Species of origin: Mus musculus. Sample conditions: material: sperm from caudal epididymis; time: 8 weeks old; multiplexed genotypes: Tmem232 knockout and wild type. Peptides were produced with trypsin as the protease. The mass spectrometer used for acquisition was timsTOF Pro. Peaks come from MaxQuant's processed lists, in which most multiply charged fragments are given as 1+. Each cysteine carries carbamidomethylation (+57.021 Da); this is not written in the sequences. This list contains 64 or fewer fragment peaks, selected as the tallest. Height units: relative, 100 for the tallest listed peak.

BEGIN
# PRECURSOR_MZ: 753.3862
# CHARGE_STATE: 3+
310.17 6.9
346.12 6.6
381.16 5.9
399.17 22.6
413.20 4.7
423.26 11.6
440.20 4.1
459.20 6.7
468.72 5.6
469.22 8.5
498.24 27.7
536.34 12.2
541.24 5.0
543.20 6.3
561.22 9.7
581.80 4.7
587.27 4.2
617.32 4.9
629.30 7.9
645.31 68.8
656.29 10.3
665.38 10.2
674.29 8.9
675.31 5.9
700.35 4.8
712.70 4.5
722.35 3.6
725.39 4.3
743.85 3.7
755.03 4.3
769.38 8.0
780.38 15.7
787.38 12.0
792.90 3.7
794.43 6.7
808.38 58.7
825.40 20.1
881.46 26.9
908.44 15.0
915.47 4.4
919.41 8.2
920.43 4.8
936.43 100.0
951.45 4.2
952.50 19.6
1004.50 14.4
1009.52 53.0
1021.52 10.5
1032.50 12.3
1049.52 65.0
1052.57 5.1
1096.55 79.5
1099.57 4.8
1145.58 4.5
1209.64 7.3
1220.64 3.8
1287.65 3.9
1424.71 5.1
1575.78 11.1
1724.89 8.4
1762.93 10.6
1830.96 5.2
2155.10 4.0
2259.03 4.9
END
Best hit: NFHVFYQLLSGASEELLYK
Estimated probability: 99%
Theoretical neutral mass: 2257.1419 Da | Matched intensity: 75% | Bonds covered: 15 of 18 | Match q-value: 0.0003 | Protein: Unconventional myosin-Ib (Myo1b, P46735) | Location: 204-222 | Precursor neutral mass: 2257.137 Da
Matched peaks: 310.17 y2, 346.12 int SEE, 381.16 b3-H2O, 399.17 b3, 423.26 y3, 459.20 int SEEL, 468.72 b7++, 498.24 b4, 536.34 y4, 581.80 b9++, 617.32 a5, 645.31 b5, 665.38 y5, 780.38 a6, 794.43 y6, 808.38 b6, 881.46 y7, 908.44 a7, 919.41 b7-NH3, 936.43 b7, 952.50 y8, 1009.52 y9, 1021.52 a8, 1032.50 b8-NH3, 1049.52 b8, 1096.55 y10, 1145.58 b9-NH3, 1209.64 y11, 1575.78 b14-H2O